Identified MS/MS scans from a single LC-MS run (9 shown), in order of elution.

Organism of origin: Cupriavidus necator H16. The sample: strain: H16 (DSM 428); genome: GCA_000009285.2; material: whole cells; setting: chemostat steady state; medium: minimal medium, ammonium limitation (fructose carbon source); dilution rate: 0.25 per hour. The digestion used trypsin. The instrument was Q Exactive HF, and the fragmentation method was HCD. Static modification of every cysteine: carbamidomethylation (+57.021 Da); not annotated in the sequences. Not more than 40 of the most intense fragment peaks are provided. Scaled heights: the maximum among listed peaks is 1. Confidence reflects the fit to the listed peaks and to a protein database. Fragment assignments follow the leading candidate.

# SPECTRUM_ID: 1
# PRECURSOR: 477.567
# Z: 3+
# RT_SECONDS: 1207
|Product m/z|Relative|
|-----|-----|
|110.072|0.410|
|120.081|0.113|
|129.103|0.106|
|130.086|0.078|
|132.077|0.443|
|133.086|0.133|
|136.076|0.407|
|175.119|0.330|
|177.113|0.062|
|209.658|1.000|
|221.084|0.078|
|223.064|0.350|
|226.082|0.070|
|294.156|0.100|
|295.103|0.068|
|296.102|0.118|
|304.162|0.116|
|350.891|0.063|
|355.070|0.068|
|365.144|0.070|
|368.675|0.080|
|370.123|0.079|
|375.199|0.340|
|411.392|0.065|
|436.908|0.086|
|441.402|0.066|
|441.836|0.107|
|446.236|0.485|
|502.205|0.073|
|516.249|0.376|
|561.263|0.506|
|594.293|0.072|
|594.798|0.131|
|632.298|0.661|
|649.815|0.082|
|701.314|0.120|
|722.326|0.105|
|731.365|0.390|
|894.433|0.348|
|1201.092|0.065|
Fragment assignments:
| m/z | ion |
|---|---|
| 110.072 | imm H |
| 136.076 | imm Y |
| 175.119 | y1 |
| 226.082 | b2-17 |
| 294.156 | internal-GVH |
| 304.162 | y2 |
| 375.199 | y3 |
| 446.236 | y4 |
| 516.249 | y9^2+ |
| 561.263 | y5 |
| 594.293 | y11^2+ |
| 594.798 | y11^2+ 13C |
| 632.298 | y6 |
| 649.815 | y12-17^2+ |
| 731.365 | y7 |
| 894.433 | y8 |
ID: NQGVHYVADAAER at M+1
Reliability: secure, 99%
PTMs: none
Cleavages seen: 10 of 12

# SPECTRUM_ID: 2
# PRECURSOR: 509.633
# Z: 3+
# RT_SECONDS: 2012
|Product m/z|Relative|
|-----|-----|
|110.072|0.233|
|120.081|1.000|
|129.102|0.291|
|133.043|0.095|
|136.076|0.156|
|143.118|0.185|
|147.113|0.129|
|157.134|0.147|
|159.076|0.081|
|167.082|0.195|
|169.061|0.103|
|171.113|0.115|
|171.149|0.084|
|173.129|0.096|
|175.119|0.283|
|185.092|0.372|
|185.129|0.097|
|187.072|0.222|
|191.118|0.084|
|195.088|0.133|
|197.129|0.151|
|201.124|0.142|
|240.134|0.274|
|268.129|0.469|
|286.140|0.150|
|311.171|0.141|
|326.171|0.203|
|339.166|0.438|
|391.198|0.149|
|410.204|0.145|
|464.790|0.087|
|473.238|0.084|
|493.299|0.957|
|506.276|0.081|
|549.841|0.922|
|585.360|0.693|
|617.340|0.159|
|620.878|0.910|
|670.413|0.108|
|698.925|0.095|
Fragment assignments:
| m/z | ion |
|---|---|
| 143.118 | internal-VA-28 |
| 157.134 | internal-AL-28 |
| 159.076 | a2 |
| 169.061 | b2-18 |
| 171.113 | internal-VA |
| 175.119 | y1 |
| 185.129 | internal-AL |
| 187.072 | b2 |
| 268.129 | b3-18 |
| 286.140 | b3 |
| 339.166 | b4-18 |
| 410.204 | b5-18 |
| 464.790 | y8^2+ |
| 493.299 | y9^2+ |
| 549.841 | y10^2+ |
| 585.360 | y11^2+ |
| 620.878 | y12^2+ |
| 670.413 | y13^2+ |
| 698.925 | y14^2+ |
ID: EGVAALGATQVVVRR at M+1
Reliability: secure, 99%
PTMs: none
Cleavages seen: 8 of 14

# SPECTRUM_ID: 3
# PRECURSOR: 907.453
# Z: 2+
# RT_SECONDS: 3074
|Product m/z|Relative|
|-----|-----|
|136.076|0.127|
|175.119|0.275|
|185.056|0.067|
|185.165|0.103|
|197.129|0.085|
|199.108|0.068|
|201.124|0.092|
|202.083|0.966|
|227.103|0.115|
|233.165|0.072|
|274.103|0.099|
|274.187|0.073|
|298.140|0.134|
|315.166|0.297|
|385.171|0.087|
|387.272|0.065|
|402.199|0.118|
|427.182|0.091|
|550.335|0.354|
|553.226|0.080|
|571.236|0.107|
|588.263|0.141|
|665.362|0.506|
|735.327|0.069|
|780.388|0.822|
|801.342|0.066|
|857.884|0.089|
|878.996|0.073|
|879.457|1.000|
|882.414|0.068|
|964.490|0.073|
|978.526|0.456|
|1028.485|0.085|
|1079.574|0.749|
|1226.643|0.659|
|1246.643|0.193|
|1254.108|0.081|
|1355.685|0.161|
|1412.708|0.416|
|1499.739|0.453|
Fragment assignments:
| m/z | ion |
|---|---|
| 136.076 | imm Y |
| 175.119 | y1 |
| 185.056 | b2-17 |
| 201.124 | internal-LS |
| 202.083 | b2 |
| 274.103 | internal-SGE |
| 274.187 | y2 |
| 298.140 | b3-17 |
| 315.166 | b3 |
| 385.171 | b4-17 |
| 387.272 | y3 |
| 402.199 | b4 |
| 550.335 | y4 |
| 571.236 | b6-17 |
| 588.263 | b6 |
| 665.362 | y5 |
| 735.327 | b7 |
| 780.388 | y6 |
| 879.457 | y7 |
| 978.526 | y8 |
| 1079.574 | y9 |
| 1226.643 | y10 |
| 1355.685 | y11 |
| 1412.708 | y12 |
| 1499.739 | y13 |
ID: SNLSGEFTVVN[+0.9840]DYLVR
Reliability: secure, 99%
PTMs: deamidation on N11
Cleavages seen: 14 of 15

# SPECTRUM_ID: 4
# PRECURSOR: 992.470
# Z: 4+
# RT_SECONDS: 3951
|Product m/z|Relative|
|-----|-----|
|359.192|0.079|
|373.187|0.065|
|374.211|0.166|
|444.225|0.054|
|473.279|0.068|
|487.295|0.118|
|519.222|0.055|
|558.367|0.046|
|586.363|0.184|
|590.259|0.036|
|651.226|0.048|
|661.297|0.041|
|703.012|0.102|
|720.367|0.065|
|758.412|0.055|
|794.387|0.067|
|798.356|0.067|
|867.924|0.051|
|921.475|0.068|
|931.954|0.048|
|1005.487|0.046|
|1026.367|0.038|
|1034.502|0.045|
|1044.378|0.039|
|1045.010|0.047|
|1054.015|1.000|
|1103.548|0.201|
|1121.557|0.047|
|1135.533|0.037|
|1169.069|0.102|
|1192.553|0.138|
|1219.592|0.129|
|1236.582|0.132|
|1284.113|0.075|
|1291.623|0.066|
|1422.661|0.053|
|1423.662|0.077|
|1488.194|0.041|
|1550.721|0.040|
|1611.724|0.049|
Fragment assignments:
| m/z | ion |
|---|---|
| 359.192 | y3 |
| 373.187 | internal-PFQ |
| 374.211 | b3 |
| 444.225 | internal-PFQA |
| 473.279 | internal-LM[+15.9949]LV |
| 487.295 | b4 |
| 519.222 | y4 |
| 558.367 | a5 |
| 586.363 | b5 |
| 590.259 | y5 |
| 661.297 | y6 |
| 703.012 | y19^3+ |
| 758.412 | b7 |
| 798.356 | y7 |
| 867.924 | y16^2+ |
| 921.475 | b8 |
| 931.954 | y17^2+ |
| 1005.487 | y18^2+ |
| 1045.010 | y19-18^2+ |
| 1054.015 | y19^2+ |
| 1103.548 | y20^2+ |
| 1121.557 | b10 |
| 1135.533 | y10 |
| 1169.069 | y21^2+ |
| 1192.553 | y11 |
| 1219.592 | y22^2+ |
| 1236.582 | b11 |
| 1284.113 | y23^2+ |
| 1291.623 | y12 |
| 1422.661 | y13 |
| 1423.662 | y13 13C |
| 1550.721 | y14 |
| 1611.724 | b14-18 |
ID: ILM[+15.9949]LVGDYAEDYETMVPFQALQMVGHTVHAACPDK at M+1
Reliability: secure, 99%
PTMs: oxidation on M3
Cleavages seen: 25 of 34

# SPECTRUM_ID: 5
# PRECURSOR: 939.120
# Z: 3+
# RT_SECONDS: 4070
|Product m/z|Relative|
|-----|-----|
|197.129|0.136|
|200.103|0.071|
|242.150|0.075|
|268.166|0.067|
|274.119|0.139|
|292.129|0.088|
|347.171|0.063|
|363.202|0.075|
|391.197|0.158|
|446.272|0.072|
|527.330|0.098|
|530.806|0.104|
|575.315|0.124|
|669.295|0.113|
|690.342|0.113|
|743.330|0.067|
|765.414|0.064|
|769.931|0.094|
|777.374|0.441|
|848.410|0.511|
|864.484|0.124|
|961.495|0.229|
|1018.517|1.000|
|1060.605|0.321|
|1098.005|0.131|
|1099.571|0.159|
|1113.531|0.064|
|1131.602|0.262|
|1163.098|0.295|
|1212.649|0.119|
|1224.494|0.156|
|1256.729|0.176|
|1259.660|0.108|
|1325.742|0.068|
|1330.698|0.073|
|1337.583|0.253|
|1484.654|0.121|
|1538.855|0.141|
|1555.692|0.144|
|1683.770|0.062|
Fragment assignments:
| m/z | ion |
|---|---|
| 200.103 | internal-AQ |
| 242.150 | internal-QL |
| 347.171 | internal-FAQ |
| 446.272 | y4 |
| 575.315 | y5 |
| 669.295 | b11^2+ |
| 690.342 | y6 |
| 777.374 | y7 |
| 848.410 | y8 |
| 961.495 | y9 |
| 1018.517 | y10 |
| 1131.602 | y11 |
| 1224.494 | b10 |
| 1259.660 | y12 |
| 1330.698 | y13 |
| 1337.583 | b11 |
| 1484.654 | b12 |
| 1555.692 | b13 |
ID: MESTFHQFSELFAQLGLASDEASIR at M+1
Reliability: secure, 99%
PTMs: none
Cleavages seen: 12 of 24

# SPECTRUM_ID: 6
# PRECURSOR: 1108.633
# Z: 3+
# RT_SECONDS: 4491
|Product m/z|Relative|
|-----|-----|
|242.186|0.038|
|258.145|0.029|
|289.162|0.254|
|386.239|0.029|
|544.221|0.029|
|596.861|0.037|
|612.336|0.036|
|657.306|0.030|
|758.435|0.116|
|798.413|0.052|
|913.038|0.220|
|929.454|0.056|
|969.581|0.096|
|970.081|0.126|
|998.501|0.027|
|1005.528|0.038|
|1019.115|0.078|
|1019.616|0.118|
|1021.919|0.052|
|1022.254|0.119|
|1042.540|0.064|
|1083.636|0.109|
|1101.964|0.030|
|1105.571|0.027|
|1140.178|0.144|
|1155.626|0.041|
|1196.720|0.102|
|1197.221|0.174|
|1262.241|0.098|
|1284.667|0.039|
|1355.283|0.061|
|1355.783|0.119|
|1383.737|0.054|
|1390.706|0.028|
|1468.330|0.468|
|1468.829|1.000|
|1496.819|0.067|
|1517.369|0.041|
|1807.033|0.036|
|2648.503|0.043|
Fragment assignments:
| m/z | ion |
|---|---|
| 242.186 | internal-IK |
| 258.145 | b3 |
| 289.162 | y3 |
| 386.239 | b4 |
| 544.221 | internal-PEWM |
| 596.861 | y11^2+ |
| 612.336 | b6 |
| 657.306 | internal-PEWMI |
| 758.435 | y14^2+ |
| 798.413 | b7 |
| 913.038 | y17^2+ |
| 929.454 | b8 |
| 969.581 | y18^2+ |
| 970.081 | y18^2+ 13C |
| 1019.115 | y19^2+ |
| 1019.616 | y19^2+ 13C |
| 1021.919 | y27^3+ |
| 1022.254 | y27^3+ 13C |
| 1042.540 | b9 |
| 1083.636 | y20^2+ |
| 1101.964 | p-17^3+ |
| 1140.178 | y21^2+ |
| 1155.626 | b10 |
| 1196.720 | y22^2+ |
| 1197.221 | y22^2+ 13C |
| 1262.241 | y23^2+ |
| 1284.667 | b11 |
| 1355.283 | y24^2+ |
| 1355.783 | y24^2+ 13C |
| 1383.737 | b12 |
| 1468.330 | y26^2+ |
| 1468.829 | a13 |
| 1496.819 | b13 |
ID: SGIKPEWMILEVLPVLPPELRPLVPLDGGR at M+3
Reliability: probable, 90%
PTMs: none
Cleavages seen: 13 of 29

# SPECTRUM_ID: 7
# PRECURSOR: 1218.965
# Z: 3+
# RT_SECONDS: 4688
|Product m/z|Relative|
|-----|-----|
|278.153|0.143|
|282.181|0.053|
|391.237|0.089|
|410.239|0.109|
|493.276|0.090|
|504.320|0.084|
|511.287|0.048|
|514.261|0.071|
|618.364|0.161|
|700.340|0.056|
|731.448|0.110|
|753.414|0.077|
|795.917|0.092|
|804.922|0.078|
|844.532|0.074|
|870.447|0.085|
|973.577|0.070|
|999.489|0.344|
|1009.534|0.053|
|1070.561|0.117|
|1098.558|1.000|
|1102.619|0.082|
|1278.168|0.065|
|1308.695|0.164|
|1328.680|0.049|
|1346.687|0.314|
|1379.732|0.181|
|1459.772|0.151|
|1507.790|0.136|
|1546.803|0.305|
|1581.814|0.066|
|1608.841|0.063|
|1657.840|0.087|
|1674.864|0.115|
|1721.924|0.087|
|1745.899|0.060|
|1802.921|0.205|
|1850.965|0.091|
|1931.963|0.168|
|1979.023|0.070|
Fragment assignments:
| m/z | ion |
|---|---|
| 278.153 | y2 |
| 282.181 | internal-PLA |
| 391.237 | y3 |
| 410.239 | internal-PLAQ |
| 504.320 | y4 |
| 511.287 | internal-PLAQT |
| 514.261 | b4 |
| 618.364 | y5 |
| 700.340 | b5 |
| 731.448 | y6 |
| 795.917 | b14-18^2+ |
| 804.922 | b14^2+ |
| 844.532 | y7 |
| 870.447 | b7 |
| 973.577 | y8 |
| 999.489 | b8 |
| 1070.561 | a9 |
| 1098.558 | b9 |
| 1102.619 | y9 |
| 1278.168 | y23^2+ |
| 1308.695 | b11 |
| 1328.680 | y11-18 |
| 1346.687 | y11 |
| 1379.732 | b12 |
| 1459.772 | y12 |
| 1507.790 | b13 |
| 1546.803 | y13 |
| 1608.841 | b14 |
| 1657.840 | y14-17 |
| 1674.864 | y14 |
| 1721.924 | b15 |
| 1745.899 | y15 |
| 1802.921 | y16 |
| 1850.965 | b16 |
| 1931.963 | y17 |
| 1979.023 | b18 |
ID: LREDWGLEVPLAQTIEGAQSIEDEELLNLIMK at M+2
Reliability: secure, 99%
PTMs: none
Cleavages seen: 24 of 31

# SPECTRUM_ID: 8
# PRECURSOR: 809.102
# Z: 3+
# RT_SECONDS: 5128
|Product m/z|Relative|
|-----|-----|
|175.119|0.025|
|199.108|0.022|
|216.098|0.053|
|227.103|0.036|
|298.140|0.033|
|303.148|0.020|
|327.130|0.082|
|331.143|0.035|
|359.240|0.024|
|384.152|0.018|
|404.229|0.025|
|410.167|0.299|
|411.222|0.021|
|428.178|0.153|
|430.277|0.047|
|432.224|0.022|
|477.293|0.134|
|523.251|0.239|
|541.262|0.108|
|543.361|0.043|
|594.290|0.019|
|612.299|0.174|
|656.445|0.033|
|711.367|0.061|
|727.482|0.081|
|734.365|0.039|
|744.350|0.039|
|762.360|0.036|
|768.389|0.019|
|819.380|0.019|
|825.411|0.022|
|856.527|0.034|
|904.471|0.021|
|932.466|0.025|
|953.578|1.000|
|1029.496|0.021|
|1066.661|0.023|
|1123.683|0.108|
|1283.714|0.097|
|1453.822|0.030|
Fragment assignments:
| m/z | ion |
|---|---|
| 175.119 | y1 |
| 199.108 | internal-PE-28 |
| 227.103 | internal-PE |
| 298.140 | internal-PEA |
| 327.130 | b3 |
| 331.143 | internal-GLC |
| 359.240 | y3 |
| 410.167 | b4-18 |
| 411.222 | internal-IPEA |
| 428.178 | b4 |
| 430.277 | y4 |
| 477.293 | y9^2+ |
| 523.251 | b5-18 |
| 541.262 | b5 |
| 543.361 | y5 |
| 594.290 | b6-18 |
| 612.299 | b6 |
| 656.445 | y6 |
| 711.367 | b7 |
| 727.482 | y7 |
| 768.389 | b8 |
| 825.411 | b9 |
| 856.527 | y8 |
| 953.578 | y9 |
| 1029.496 | b11 |
| 1066.661 | y10 |
| 1123.683 | y11 |
| 1283.714 | y12 |
| 1453.822 | y14 |
ID: [+26.0157]-DGQTIAVGGFGLCGIPEALIAALR
Reliability: probable, 90%
PTMs: an acetaldehyde adduct on the N-terminus
Cleavages seen: 20 of 23

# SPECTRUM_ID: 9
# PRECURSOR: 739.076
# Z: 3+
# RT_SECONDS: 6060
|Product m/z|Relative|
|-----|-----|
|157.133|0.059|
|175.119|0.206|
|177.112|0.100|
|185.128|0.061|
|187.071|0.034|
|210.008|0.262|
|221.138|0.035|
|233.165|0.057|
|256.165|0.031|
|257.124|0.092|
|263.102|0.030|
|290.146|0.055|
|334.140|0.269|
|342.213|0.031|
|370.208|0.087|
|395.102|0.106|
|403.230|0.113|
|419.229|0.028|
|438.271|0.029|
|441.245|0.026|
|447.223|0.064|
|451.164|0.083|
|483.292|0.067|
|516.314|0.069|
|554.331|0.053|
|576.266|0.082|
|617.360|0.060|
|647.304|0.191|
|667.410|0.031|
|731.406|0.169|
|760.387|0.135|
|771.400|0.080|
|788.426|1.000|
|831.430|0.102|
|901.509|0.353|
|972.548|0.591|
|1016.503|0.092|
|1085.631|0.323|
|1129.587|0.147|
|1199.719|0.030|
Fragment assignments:
| m/z | ion |
|---|---|
| 157.133 | internal-AI-28 |
| 175.119 | y1 |
| 185.128 | internal-AI |
| 187.071 | b2 |
| 256.165 | internal-AIA |
| 257.124 | internal-AAN |
| 263.102 | internal-DF |
| 290.146 | y2 |
| 334.140 | b3 |
| 370.208 | internal-IAAN |
| 403.230 | y3 |
| 419.229 | a4 |
| 447.223 | b4 |
| 516.314 | y4 |
| 576.266 | b5 |
| 617.360 | y5 |
| 647.304 | b6 |
| 731.406 | y6 |
| 760.387 | b7 |
| 771.400 | y7-17 |
| 788.426 | y7 |
| 831.430 | b8 |
| 901.509 | y8 |
| 972.548 | y9 |
| 1016.503 | b10 |
| 1085.631 | y10 |
| 1129.587 | b11 |
ID: ADFLEAIAANILALGNTLIDR at M+1
Reliability: secure, 99%
PTMs: none
Cleavages seen: 18 of 20